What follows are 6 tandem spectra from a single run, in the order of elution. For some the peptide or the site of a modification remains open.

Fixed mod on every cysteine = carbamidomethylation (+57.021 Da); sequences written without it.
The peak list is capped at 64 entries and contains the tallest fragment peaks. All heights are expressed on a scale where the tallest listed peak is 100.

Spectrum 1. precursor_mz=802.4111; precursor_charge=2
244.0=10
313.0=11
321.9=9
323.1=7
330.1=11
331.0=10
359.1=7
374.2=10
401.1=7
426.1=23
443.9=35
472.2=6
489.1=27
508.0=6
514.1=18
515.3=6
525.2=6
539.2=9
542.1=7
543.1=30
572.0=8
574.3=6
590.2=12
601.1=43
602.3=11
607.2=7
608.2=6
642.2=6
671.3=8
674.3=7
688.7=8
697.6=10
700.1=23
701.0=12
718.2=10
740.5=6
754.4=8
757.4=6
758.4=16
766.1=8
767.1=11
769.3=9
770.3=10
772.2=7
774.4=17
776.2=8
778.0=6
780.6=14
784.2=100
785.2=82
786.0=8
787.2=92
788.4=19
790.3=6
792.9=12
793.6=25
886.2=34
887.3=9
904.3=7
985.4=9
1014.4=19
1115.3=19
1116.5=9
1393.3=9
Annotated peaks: y4 = 514.1 | y5 +S = 601.1 | y7 +SV = 787.2 | y8 +V = 886.2 | y8^2+ = 443.9 | y9 +Q = 1014.4 | y10 +T = 1115.3 | b4 = 489.1 | b5 +T = 590.2 | b6 +Q = 718.2 | b8 +VS = 904.3 | y3-H2O = 359.1 | y7-H2O = 769.3 | b5-H2O = 572.0 | b6-H2O or y6 = 700.1 | y7 isotope = 788.4
Hits:
* PLYDTQVSVSHTTR, 0.99

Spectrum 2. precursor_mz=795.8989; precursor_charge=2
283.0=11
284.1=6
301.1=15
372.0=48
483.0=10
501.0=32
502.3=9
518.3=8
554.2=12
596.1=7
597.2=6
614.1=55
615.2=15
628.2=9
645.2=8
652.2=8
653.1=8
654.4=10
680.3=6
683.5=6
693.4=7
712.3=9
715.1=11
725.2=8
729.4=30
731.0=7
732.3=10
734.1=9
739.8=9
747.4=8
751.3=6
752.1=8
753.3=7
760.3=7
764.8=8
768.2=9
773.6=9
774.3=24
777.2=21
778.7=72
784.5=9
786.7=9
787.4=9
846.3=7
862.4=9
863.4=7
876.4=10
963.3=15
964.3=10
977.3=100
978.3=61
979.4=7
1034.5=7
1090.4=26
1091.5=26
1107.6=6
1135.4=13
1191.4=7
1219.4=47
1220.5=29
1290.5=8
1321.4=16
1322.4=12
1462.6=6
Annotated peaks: y3 +N(-17.03)GK = 301.1 | y4 +A = 372.0 | y5 +E = 501.0 | y6 +I = 614.1 | y9 +SFD = 963.3 | y10 +A = 1034.5 | y11 +T = 1135.4 | y13 +GE = 1321.4 | b6 = 628.2 | b7 +S = 715.1 | b8 +F = 862.4 | b9 +D = 977.3 | b10 +I = 1090.4 | b11 +E = 1219.4 | b12 +A = 1290.5 | y3-H2O = 283.0 | y5-H2O = 483.0 | y6-H2O = 596.1 | y13-H2O^2+ = 652.2 | a11 = 1191.4 | p-H2O^2+ = 786.7 | y6 isotope = 615.2 | y9 isotope = 964.3 | b9 isotope = 978.3 | b11 isotope = 1220.5 | y13 isotope = 1322.4
Hits:
* LRGETASFDIEAN(-17.03)GK, 0.75

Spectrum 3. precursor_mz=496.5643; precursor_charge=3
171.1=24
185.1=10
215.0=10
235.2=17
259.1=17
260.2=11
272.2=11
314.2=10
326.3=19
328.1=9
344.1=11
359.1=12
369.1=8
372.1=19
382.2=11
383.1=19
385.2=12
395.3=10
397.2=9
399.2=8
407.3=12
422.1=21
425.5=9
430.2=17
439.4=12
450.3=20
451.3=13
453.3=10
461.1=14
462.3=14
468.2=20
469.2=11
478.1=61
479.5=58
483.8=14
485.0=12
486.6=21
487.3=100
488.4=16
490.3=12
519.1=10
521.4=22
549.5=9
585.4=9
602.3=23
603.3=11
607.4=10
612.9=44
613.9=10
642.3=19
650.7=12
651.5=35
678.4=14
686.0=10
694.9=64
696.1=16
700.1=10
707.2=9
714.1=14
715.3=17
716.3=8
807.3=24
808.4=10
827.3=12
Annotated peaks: y3 +CSR = 422.1 | y4 +V = 521.4 | y10^2+ = 612.9 | b4 = 519.1 | b8^2+ = 483.8 | a2 = 235.2
Hits:
* DFQQFGKDVCSR via the M+1 peak, 0.35

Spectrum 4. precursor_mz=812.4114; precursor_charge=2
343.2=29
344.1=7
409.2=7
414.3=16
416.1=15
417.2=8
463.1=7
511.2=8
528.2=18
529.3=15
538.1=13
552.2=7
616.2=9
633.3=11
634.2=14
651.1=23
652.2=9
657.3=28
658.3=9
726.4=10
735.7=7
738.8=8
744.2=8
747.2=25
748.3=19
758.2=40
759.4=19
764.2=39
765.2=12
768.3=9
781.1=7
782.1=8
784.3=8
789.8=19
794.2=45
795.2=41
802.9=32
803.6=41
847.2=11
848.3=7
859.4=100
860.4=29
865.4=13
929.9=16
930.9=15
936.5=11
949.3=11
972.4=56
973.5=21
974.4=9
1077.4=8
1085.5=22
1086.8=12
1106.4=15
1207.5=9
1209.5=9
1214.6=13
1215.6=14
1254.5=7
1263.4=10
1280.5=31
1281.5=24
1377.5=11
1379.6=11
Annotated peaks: y3 +PVK = 343.2 | y4 +A = 414.3 | y5 +N = 528.2 | y6 +E = 657.3 | y7 +T = 758.2 | y8 +T = 859.4 | y9 +L = 972.4 | y10 +L = 1085.5 | y11 +E = 1214.6 | b3 +MNY = 409.2 | b4 +E = 538.1 | b5 +L = 651.1 | b6 +L = 764.2 | b7 +T = 865.4 | b10 +TEN = 1209.5 | b11 +A = 1280.5 | b12 +P = 1377.5 | y5-NH3 = 511.2 | b5-H2O = 633.3 | b5-NH3 = 634.2 | b6-NH3 = 747.2 | b7-H2O = 847.2 | b8-NH3 = 949.3 | b9-H2O = 1077.4 | b11-NH3 = 1263.4 | p-H2O^2+ = 802.9 | p-NH3^2+ = 803.6 | b5 isotope = 652.2 | y6 isotope = 658.3 | y7 isotope = 759.4 | b6 isotope = 765.2 | y8 isotope = 860.4 | y9 isotope = 973.5 | b11 isotope = 1281.5
Hits:
* MNYELLTTENAPVK via the M+1 peak, 0.99

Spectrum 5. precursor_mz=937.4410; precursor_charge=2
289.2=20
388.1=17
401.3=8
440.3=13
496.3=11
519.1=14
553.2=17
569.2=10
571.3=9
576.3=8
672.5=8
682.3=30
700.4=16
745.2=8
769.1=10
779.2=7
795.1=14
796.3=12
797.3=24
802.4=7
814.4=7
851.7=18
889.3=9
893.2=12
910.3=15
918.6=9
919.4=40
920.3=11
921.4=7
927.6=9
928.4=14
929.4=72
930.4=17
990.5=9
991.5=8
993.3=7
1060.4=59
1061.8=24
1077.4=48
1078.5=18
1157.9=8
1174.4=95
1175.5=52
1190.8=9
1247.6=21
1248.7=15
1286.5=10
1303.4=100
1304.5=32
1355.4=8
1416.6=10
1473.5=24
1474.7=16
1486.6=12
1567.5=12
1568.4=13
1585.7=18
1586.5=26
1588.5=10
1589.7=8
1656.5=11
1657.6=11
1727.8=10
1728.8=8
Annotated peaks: y3 +AAK = 289.2 | y4 +V = 388.1 | y5 +M = 519.1 | y7 +PE = 745.2 | y9 +N(-17.03)S = 929.4 | y10 +M = 1060.4 | y11 +N = 1174.4 | y12 +E = 1303.4 | y13 +L = 1416.6 | y14 +G = 1473.5 | y15 +D = 1588.5 | y15^2+ = 795.1 | y16^2+ +I = 851.7 | b4 = 401.3 | b6 +GL = 571.3 | b7 +E = 700.4 | b13 = 1355.4 | b14 +M = 1486.6 | b15 +V = 1585.7 | b16 +A = 1656.5 | b17 +A = 1727.8 | y12-NH3 = 1286.5 | b6-H2O = 553.2 | b7-H2O = 682.3 | b8-NH3 = 797.3 | b15-H2O = 1567.5 | y9 isotope = 930.4 | y11 isotope = 1175.5 | y12 isotope = 1304.5 | y15 isotope = 1589.7 | b16 isotope = 1657.6 | b17 isotope = 1728.8
Hits:
* ATIDGLENMN(-17.03)SPEMVAAK, 0.65
* ATIDGLEN(-17.03)MNSPEMVAAK, 0.10
The site of the modification is ambiguous.

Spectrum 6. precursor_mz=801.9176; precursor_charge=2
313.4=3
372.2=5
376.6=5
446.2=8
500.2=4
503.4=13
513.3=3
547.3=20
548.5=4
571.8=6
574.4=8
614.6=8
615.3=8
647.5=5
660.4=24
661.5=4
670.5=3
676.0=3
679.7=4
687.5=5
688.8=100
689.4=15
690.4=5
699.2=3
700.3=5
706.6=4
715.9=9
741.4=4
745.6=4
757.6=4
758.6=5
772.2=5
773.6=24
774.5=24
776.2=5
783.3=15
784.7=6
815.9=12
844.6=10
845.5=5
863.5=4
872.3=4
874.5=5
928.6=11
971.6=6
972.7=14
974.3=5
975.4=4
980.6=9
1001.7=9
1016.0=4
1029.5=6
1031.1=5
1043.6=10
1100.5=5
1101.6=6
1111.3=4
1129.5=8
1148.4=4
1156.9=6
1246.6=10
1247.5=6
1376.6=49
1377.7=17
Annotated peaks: y4 = 503.4 | y6 +LA = 687.5 | y7 +A = 758.6 | y9 +NE = 1001.7 | y12 +PMF = 1376.6 | y12^2+ = 688.8 | b9 = 1029.5 | b10 +A = 1100.5 | y6-NH3 = 670.5 | y7-NH3 = 741.4 | b6-NH3 = 699.2 | y12 isotope = 1377.7
Hits:
* (+26.02)-TVPMFNEALAELNK, 0.85

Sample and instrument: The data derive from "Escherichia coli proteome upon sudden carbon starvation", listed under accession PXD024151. Species of origin: Escherichia coli. The sample: material: cells. Protein digestion was performed with trypsin. MS/MS on LTQ Orbitrap Elite, fragmentation by CID. Fragment masses are of low resolution, good to about 0.5 m/z.